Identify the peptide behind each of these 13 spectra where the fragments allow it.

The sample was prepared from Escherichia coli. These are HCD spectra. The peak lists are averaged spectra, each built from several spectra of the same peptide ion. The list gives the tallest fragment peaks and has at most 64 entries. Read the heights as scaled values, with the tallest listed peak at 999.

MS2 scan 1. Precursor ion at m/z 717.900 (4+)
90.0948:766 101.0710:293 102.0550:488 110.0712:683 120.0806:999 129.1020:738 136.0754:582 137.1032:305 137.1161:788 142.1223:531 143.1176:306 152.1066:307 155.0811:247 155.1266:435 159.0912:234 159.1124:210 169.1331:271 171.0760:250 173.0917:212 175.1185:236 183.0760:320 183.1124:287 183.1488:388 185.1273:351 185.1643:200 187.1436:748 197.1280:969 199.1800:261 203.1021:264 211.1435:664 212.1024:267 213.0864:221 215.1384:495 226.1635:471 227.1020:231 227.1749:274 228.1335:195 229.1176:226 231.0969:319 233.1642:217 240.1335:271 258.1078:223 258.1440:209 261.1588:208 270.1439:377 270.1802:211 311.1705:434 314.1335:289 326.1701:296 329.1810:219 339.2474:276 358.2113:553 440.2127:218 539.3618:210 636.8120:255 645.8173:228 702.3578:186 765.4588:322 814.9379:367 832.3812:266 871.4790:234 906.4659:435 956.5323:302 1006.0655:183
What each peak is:
m/z 102.0550: Imm-E
m/z 110.0712: Imm-H
m/z 137.1161: y1-H2O
m/z 155.1266: y1
m/z 187.1436: a2
m/z 197.1280: b2-H2O
m/z 215.1384: b2
m/z 226.1635: y2
m/z 228.1335: AGV internal
m/z 240.1335: GVT-H2O internal
m/z 258.1078: EAG internal
m/z 258.1440: GVT internal
m/z 270.1802: VGL internal
m/z 314.1335: PES internal
m/z 326.1701: b3-H2O
m/z 329.1810: AGVT internal
m/z 339.2474: y3
m/z 539.3618: y5
m/z 765.4588: y7
m/z 814.9379: y15++
m/z 871.4790: y16++
m/z 956.5323: y18++
m/z 1006.0655: y19++
Putative IDs:
  LTEAGVTSVVGLLGTDSISR[Label:13C(6)15N(4)]HPESLLAK[Label:13C(6)15N(2)] (confidence 90%)
Monoisotopic mass: 2867.5723 Da
Share of listed intensity explained: 39%

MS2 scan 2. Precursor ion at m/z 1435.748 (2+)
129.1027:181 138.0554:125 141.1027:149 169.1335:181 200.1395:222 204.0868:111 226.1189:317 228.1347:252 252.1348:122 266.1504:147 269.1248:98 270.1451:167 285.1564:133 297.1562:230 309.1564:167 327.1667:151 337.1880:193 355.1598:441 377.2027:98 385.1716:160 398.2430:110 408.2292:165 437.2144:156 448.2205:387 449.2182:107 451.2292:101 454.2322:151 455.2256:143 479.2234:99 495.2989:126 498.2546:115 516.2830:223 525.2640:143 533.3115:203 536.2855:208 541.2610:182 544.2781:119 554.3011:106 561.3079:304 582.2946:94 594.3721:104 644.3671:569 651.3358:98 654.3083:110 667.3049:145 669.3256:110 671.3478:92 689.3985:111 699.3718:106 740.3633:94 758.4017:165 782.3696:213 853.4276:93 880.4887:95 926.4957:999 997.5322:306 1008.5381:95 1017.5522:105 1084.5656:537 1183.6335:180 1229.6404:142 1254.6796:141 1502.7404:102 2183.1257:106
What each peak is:
m/z 129.1027: y1-H2O
m/z 226.1189: b2
m/z 252.1348: PAT-H2O internal
m/z 270.1451: PAT internal
m/z 297.1562: b3
m/z 327.1667: SAPA internal
m/z 385.1716: PSAE internal
m/z 479.2234: b5-NH3
m/z 498.2546: PSAEL internal
m/z 644.3671: y6
m/z 758.4017: y7
m/z 926.4957: y9
m/z 997.5322: y10
m/z 1084.5656: y11
m/z 1183.6335: y12
m/z 1254.6796: y13
Putative IDs:
  QPAAQPVPVS[Acetyl]APATSTAAVSAPANPSAELK (confidence 90%)
Monoisotopic mass: 2869.4822 Da
Share of listed intensity explained: 38%

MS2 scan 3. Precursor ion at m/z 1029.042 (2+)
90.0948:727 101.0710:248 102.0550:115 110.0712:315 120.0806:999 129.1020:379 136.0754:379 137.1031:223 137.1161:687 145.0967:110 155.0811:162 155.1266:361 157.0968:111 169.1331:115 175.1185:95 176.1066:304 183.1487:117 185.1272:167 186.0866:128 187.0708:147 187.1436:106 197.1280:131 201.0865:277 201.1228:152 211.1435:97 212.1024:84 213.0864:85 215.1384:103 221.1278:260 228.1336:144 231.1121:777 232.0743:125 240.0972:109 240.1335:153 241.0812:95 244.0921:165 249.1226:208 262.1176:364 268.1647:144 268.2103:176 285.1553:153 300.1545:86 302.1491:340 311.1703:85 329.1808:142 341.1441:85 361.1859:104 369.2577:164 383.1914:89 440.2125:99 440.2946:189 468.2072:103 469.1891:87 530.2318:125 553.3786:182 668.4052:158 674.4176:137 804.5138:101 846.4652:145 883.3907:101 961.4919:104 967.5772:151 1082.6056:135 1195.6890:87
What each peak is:
m/z 101.0710: Imm-Q
m/z 102.0550: Imm-E
m/z 120.0806: Imm-F
m/z 136.0754: Imm-Y
m/z 137.1161: y1-H2O
m/z 155.1266: y1
m/z 221.1278: a2
m/z 231.1121: b2-H2O
m/z 249.1226: b2
m/z 268.2103: y2
m/z 285.1553: GVQ internal
m/z 300.1545: DIA internal
m/z 302.1491: b3-H2O
m/z 369.2577: y3
m/z 440.2946: y4
m/z 530.2318: DYK[Label:13C(6)15N(2)]D internal
m/z 553.3786: y5
m/z 668.4052: y6
m/z 804.5138: y7
m/z 967.5772: y8
m/z 1082.6056: y9
m/z 1195.6890: y10
Putative IDs:
  FTAEGVQEIDYK[Label:13C(6)15N(2)]DIATLK[Label:13C(6)15N(2)] (confidence 99%)
Monoisotopic mass: 2056.0699 Da
Share of listed intensity explained: 48%

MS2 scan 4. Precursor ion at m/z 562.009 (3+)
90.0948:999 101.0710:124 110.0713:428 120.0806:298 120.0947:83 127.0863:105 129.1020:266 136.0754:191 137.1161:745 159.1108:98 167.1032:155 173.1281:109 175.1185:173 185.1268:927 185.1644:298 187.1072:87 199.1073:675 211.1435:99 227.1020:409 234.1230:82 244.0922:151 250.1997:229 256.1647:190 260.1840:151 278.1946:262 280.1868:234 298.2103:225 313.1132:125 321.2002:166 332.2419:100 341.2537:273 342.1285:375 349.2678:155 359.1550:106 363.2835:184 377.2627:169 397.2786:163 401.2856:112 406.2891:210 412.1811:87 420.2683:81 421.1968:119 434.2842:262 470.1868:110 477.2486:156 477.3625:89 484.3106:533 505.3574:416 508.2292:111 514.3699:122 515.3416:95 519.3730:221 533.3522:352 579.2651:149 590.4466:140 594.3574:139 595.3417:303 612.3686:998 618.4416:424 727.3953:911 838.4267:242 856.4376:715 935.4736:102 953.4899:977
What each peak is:
m/z 101.0710: Imm-Q
m/z 159.1108: SV-CO internal
m/z 185.1268: y1
m/z 187.1072: SV internal
m/z 199.1073: PE-CO internal
m/z 211.1435: IP internal
m/z 227.1020: PE internal
m/z 244.0922: DQ internal
m/z 250.1997: b2
m/z 256.1647: VGV internal
m/z 298.2103: y2
m/z 342.1285: PED internal
m/z 349.2678: K[Label:13C(6)15N(2)]LV internal
m/z 363.2835: b3
m/z 397.2786: y3
m/z 406.2891: K[Label:13C(6)15N(2)]LVG internal
m/z 470.1868: PEDQ internal
m/z 477.2486: y8++
m/z 484.3106: y4
m/z 519.3730: b5
m/z 590.4466: a6
m/z 594.3574: y5-H2O
m/z 595.3417: y5-NH3
m/z 612.3686: y5
m/z 618.4416: b6
m/z 727.3953: y6
m/z 838.4267: y7-H2O
m/z 856.4376: y7
m/z 935.4736: y8-H2O
m/z 953.4899: y8
Putative IDs:
  IK[Label:13C(6)15N(2)]LVGVIPEDQSVLR[Label:13C(6)15N(4)] (confidence 99%)
Monoisotopic mass: 1683.0050 Da
Share of listed intensity explained: 58%

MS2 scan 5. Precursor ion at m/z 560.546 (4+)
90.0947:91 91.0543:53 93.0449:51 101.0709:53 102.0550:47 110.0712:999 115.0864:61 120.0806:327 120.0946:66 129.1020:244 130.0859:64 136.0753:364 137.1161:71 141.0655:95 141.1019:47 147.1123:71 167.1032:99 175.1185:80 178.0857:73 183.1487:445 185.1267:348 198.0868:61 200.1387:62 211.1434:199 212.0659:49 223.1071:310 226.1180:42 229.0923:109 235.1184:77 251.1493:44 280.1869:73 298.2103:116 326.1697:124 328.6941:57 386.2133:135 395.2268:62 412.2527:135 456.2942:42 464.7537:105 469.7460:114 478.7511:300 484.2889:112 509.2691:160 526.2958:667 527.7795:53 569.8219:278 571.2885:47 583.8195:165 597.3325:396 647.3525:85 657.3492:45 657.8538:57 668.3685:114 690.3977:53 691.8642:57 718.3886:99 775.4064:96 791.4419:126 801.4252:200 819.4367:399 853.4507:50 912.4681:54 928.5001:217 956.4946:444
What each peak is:
m/z 110.0712: Imm-H
m/z 120.0806: Imm-F
m/z 136.0753: Imm-Y
m/z 183.1487: PI-CO internal
m/z 185.1267: y1
m/z 211.1434: PI internal
m/z 229.0923: NN internal
m/z 235.1184: HP internal
m/z 298.2103: y2
m/z 395.2268: y3-NH3
m/z 412.2527: y3
m/z 456.2942: a4
m/z 469.7460: b8-H2O++
m/z 478.7511: b8++
m/z 484.2889: b4
m/z 509.2691: y4-NH3
m/z 526.2958: y4
m/z 583.8195: b10++
m/z 597.3325: y5
m/z 647.3525: b5
m/z 657.3492: b11++
m/z 657.8538: b11++ isotope
m/z 668.3685: y6
m/z 690.3977: a6
m/z 691.8642: b12-H2O++
m/z 718.3886: b6
m/z 791.4419: a7
m/z 801.4252: b7-H2O
m/z 819.4367: b7
m/z 928.5001: a8
m/z 956.4946: b8
Putative IDs:
  R[Label:13C(6)15N(4)]VFAYATHPIFSGNAANNLR[Label:13C(6)15N(4)] (confidence 99%)
Monoisotopic mass: 2238.1561 Da
Share of listed intensity explained: 71%

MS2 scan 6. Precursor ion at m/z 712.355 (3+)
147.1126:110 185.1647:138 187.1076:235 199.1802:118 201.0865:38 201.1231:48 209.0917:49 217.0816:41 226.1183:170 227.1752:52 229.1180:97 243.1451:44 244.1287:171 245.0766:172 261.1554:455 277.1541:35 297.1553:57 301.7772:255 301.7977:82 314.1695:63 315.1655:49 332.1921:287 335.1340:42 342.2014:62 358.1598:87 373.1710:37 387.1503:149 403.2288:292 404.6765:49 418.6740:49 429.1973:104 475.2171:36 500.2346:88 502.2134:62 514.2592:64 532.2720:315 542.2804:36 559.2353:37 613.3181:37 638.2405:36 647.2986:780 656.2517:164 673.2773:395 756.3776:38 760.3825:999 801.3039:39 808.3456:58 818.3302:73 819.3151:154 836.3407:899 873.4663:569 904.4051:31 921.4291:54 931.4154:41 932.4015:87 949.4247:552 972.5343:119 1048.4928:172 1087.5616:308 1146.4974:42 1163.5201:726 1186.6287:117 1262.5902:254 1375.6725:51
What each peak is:
m/z 147.1126: y1
m/z 199.1802: IL-CO internal
m/z 201.0865: EA internal
m/z 201.1231: LD-CO internal
m/z 217.0816: DE-CO internal
m/z 226.1183: b2-H2O
m/z 227.1752: IL internal
m/z 229.1180: LD internal
m/z 243.1451: y2-H2O
m/z 244.1287: b2
m/z 245.0766: DE internal
m/z 261.1554: y2
m/z 277.1541: YL internal
m/z 314.1695: VDV internal
m/z 315.1655: y3-NH3
m/z 332.1921: y3
m/z 335.1340: GNY internal
m/z 342.2014: ILD internal
m/z 358.1598: LDE internal
m/z 373.1710: b3
m/z 387.1503: DEAA internal
m/z 403.2288: y4
m/z 418.6740: b7++
m/z 429.1973: LDEA internal
m/z 475.2171: b8++
m/z 502.2134: b4
m/z 514.2592: y5-H2O
m/z 532.2720: y5
m/z 559.2353: b5
m/z 647.2986: y6
m/z 656.2517: b6-NH3
m/z 673.2773: b6
m/z 760.3825: y7
m/z 808.3456: a7
m/z 818.3302: b7-H2O
m/z 819.3151: b7-NH3
m/z 836.3407: b7
m/z 873.4663: y8
m/z 921.4291: a8
m/z 931.4154: b8-H2O
m/z 932.4015: b8-NH3
m/z 949.4247: b8
m/z 972.5343: y9
m/z 1048.4928: b9
m/z 1087.5616: y10
m/z 1146.4974: b10-NH3
m/z 1163.5201: b10
m/z 1186.6287: y11
m/z 1262.5902: b11
m/z 1375.6725: b12
Putative IDs:
  KDED[Methyl]GNYLVDVILDEAANK (confidence 70%)
  K[Methyl]DEDGNYLVDVILDEAANK (confidence 15%)
  KD[Methyl]EDGNYLVDVILDEAANK (confidence 10%)
The doubt is over which residue is modified.

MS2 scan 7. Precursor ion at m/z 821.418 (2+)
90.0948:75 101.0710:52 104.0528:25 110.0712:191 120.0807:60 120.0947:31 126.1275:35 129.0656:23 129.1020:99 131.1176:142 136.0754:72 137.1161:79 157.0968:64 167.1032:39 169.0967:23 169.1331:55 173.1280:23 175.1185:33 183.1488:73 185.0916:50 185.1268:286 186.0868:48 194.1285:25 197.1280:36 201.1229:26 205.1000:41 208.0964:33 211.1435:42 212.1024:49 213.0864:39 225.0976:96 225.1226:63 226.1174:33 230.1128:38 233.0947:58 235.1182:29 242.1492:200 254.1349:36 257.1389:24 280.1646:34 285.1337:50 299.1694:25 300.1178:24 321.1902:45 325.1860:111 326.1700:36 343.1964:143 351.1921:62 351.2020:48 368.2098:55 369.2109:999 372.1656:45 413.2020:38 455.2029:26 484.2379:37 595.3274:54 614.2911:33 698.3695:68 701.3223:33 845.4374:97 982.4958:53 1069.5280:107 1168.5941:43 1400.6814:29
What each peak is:
m/z 101.0710: Imm-Q
m/z 104.0528: Imm-M
m/z 110.0712: Imm-H
m/z 120.0807: Imm-F
m/z 157.0968: PS-CO internal
m/z 185.0916: PS internal
m/z 185.1268: y1
m/z 205.1000: TM-CO internal
m/z 212.1024: QT-H2O internal
m/z 213.0864: DP internal
m/z 225.0976: SH internal
m/z 225.1226: b2-NH3
m/z 230.1128: QT internal
m/z 233.0947: TM internal
m/z 242.1492: b2
m/z 257.1389: HF-CO internal
m/z 285.1337: HF internal
m/z 300.1178: DPS internal
m/z 325.1860: b3-H2O
m/z 326.1700: b3-NH3
m/z 343.1964: b3
m/z 351.2020: y3-H2O
m/z 369.2109: y3
m/z 372.1656: SHF internal
m/z 413.2020: IDPS internal
m/z 455.2029: MVSH internal
m/z 484.2379: y4
m/z 698.3695: y6
m/z 845.4374: y7
m/z 982.4958: y8
m/z 1069.5280: y9
m/z 1168.5941: y10
m/z 1400.6814: y12
Putative IDs:
  LQTMVSHFTIDPSR[Label:13C(6)15N(4)] (confidence 99%)
Monoisotopic mass: 1640.8220 Da
Share of listed intensity explained: 69%

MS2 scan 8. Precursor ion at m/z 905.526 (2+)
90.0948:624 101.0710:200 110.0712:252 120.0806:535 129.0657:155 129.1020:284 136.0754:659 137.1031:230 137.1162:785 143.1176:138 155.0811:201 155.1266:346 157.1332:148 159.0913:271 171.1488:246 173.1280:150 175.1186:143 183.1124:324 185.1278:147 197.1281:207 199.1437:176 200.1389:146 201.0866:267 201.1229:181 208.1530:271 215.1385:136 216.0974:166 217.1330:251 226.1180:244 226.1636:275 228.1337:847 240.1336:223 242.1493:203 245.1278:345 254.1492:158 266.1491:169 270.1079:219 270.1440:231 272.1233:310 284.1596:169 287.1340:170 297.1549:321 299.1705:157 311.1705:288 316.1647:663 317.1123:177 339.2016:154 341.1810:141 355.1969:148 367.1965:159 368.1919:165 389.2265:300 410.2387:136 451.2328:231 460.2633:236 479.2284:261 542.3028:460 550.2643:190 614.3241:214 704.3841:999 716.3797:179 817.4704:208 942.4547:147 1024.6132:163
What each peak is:
m/z 101.0710: a2
m/z 120.0806: Imm-F
m/z 129.0657: b2
m/z 136.0754: Imm-Y
m/z 137.1162: y1-H2O
m/z 155.1266: y1
m/z 200.1389: a3
m/z 208.1530: y2-H2O
m/z 226.1636: y2
m/z 228.1337: b3
m/z 242.1493: AVA internal
m/z 299.1705: b4
m/z 316.1647: PFA internal
m/z 368.1919: b5-H2O
m/z 389.2265: y3
m/z 460.2633: y4
m/z 479.2284: PFAY internal
m/z 550.2643: PFAYA internal
m/z 704.3841: y6
m/z 817.4704: y7
m/z 1024.6132: y9
Putative IDs:
  GAVASLTSVAK[Label:13C(6)15N(2)]LPFAYAK[Label:13C(6)15N(2)] (confidence 99%)
Monoisotopic mass: 1809.0371 Da
Share of listed intensity explained: 45%

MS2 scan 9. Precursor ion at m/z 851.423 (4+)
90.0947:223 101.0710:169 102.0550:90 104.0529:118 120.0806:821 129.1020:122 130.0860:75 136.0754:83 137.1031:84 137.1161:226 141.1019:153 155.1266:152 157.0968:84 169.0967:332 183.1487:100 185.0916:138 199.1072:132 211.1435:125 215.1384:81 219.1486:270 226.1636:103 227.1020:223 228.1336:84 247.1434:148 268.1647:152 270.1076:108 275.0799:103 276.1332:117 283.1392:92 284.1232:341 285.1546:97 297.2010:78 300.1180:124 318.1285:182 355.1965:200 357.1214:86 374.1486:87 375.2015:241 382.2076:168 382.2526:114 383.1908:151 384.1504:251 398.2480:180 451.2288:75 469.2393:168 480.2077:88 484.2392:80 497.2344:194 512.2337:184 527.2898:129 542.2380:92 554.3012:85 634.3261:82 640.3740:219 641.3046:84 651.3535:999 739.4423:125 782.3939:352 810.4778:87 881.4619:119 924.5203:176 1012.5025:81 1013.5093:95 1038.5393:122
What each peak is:
m/z 101.0710: Imm-Q
m/z 102.0550: Imm-E
m/z 104.0529: Imm-M
m/z 120.0806: Imm-F
m/z 136.0754: Imm-Y
m/z 137.1161: y1-H2O
m/z 155.1266: y1
m/z 270.1076: PGD internal
m/z 284.1232: PEG internal
m/z 300.1180: TTD-H2O internal
m/z 318.1285: TTD internal
m/z 382.2526: y3
m/z 383.1908: y7-NH3++
m/z 384.1504: PGDN internal
m/z 484.2392: R[Label:13C(6)15N(4)]TTD internal
m/z 497.2344: PGDNI internal
m/z 512.2337: PEGVE internal
m/z 554.3012: y5
m/z 634.3261: y6-NH3
m/z 651.3535: y6
m/z 782.3939: y7
m/z 881.4619: y8
m/z 1012.5025: y9
m/z 1013.5093: y9 isotope
Putative IDs:
  PQFYFR[Label:13C(6)15N(4)]TTDVTGTIELPEGVEMVMPGDNIK[Label:13C(6)15N(2)] (confidence 60%)

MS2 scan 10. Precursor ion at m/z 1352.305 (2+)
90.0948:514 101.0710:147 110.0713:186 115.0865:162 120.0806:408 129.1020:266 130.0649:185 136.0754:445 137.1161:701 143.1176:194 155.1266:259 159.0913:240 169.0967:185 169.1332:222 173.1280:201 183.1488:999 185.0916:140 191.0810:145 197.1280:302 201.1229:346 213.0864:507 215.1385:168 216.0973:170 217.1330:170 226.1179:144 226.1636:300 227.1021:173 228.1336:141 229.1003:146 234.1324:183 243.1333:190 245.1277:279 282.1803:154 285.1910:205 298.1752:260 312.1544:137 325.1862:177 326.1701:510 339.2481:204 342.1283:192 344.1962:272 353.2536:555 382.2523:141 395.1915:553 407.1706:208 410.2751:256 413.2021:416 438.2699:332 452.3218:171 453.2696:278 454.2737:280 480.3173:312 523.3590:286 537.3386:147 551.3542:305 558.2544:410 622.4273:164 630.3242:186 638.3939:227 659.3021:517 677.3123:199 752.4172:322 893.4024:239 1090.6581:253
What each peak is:
m/z 120.0806: Imm-F
m/z 137.1161: y1-H2O
m/z 143.1176: a2
m/z 155.1266: y1
m/z 226.1636: y2
m/z 339.2481: y3
m/z 410.2751: a5
m/z 438.2699: b5
m/z 454.2737: y4
m/z 523.3590: a6
m/z 551.3542: b6
m/z 638.3939: y6
m/z 1090.6581: y10
Putative IDs:
  GLPLGLVTNK[Label:13C(6)15N(2)]PTPFVAPLLEALDIAK[Label:13C(6)15N(2)] (confidence 90%)
Monoisotopic mass: 2702.5957 Da
Share of listed intensity explained: 23%

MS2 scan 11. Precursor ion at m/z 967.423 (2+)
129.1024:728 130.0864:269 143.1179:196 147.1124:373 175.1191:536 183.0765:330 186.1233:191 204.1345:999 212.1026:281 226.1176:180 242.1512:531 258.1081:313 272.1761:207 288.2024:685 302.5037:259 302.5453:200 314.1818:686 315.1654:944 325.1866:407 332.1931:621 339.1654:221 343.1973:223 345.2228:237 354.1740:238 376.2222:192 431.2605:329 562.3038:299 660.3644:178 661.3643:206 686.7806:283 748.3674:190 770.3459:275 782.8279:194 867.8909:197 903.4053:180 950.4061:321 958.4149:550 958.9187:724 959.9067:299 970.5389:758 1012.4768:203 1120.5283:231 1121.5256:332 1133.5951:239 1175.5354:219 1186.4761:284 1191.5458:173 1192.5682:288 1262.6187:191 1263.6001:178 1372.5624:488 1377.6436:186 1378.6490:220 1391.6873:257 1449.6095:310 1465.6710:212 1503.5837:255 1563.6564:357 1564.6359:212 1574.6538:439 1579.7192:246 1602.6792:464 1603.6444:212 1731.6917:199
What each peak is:
m/z 129.1024: y1-H2O
m/z 130.0864: y1-NH3
m/z 147.1124: y1
m/z 183.0765: b2-H2O
m/z 186.1233: y2-H2O
m/z 204.1345: y2
m/z 242.1512: AGI internal
m/z 258.1081: b3
m/z 314.1818: y3-H2O
m/z 315.1654: y3-NH3
m/z 332.1931: y3
m/z 431.2605: y4
m/z 562.3038: y5
m/z 748.3674: y7
m/z 958.4149: precursor-H2O++
m/z 958.9187: precursor-NH3++
m/z 1012.4768: y9
m/z 1175.5354: y10
m/z 1186.4761: b10
m/z 1372.5624: b12
m/z 1449.6095: y12
m/z 1503.5837: b13
m/z 1563.6564: y13
m/z 1564.6359: y13 isotope
Putative IDs:
  EAGINNC[Carbamidomethyl]YLEGEMVQGK with a sodium ion in place of a proton (+21.982 Da); the site is not settled (confidence 99%)

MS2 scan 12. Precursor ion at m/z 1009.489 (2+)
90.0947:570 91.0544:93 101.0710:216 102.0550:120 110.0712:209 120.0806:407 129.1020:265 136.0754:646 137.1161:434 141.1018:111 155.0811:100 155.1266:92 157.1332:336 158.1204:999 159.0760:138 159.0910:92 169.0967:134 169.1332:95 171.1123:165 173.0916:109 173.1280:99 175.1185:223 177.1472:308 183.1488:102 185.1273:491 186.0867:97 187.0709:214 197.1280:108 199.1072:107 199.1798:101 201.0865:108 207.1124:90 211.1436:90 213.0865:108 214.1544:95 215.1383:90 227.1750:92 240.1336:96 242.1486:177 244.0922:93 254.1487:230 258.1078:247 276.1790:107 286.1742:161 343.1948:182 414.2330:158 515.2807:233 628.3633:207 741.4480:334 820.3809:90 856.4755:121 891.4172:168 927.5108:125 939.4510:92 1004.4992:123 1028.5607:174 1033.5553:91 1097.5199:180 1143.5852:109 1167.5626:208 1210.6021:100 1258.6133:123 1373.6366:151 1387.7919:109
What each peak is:
m/z 102.0550: Imm-E
m/z 120.0806: Imm-F
m/z 159.0760: b2
m/z 175.1185: y1
m/z 254.1487: b3-H2O
m/z 343.1948: b4
Putative IDs:
  ASLATESFISAASFQ[Deamidated]ETTR (confidence 55%)

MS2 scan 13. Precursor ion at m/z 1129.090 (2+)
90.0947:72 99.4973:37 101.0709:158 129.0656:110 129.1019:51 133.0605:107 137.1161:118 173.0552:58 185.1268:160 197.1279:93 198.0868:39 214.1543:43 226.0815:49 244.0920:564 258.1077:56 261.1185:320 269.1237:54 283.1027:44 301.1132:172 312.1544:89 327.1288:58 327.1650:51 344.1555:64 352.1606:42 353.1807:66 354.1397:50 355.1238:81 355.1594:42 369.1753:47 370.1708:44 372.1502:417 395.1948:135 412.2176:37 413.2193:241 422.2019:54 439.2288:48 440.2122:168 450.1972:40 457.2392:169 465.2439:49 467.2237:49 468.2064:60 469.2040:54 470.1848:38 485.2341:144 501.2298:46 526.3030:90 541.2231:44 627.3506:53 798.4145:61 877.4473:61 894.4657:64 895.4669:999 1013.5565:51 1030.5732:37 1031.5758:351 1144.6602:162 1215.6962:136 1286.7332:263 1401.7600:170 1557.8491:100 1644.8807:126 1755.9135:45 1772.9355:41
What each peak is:
m/z 101.0709: a2
m/z 129.0656: b2
m/z 173.0552: GD internal
m/z 185.1268: y1
m/z 226.0815: b3-H2O
m/z 244.0920: b3
m/z 258.1077: DAA internal
m/z 269.1237: PGN internal
m/z 301.1132: GDQ internal
m/z 344.1555: a4
m/z 354.1397: b4-H2O
m/z 355.1238: b4-NH3
m/z 370.1708: PGNT internal
m/z 372.1502: b4
m/z 413.2193: y3
m/z 457.2392: a5
m/z 467.2237: b5-H2O
m/z 468.2064: b5-NH3
m/z 485.2341: b5
m/z 526.3030: y4
m/z 627.3506: y5
m/z 798.4145: y7
m/z 895.4669: y8
m/z 1013.5565: y9-H2O
m/z 1031.5758: y9
m/z 1144.6602: y10
m/z 1215.6962: y11
m/z 1286.7332: y12
m/z 1401.7600: y13
m/z 1557.8491: y15
m/z 1644.8807: y16
m/z 1755.9135: y17-NH3
m/z 1772.9355: y17
Putative IDs:
  AGDQIQSGVDAAIK[Label:13C(6)15N(2)]PGNTLPMR[Label:13C(6)15N(4)] (confidence 99%)
Monoisotopic mass: 2256.1651 Da
Share of listed intensity explained: 71%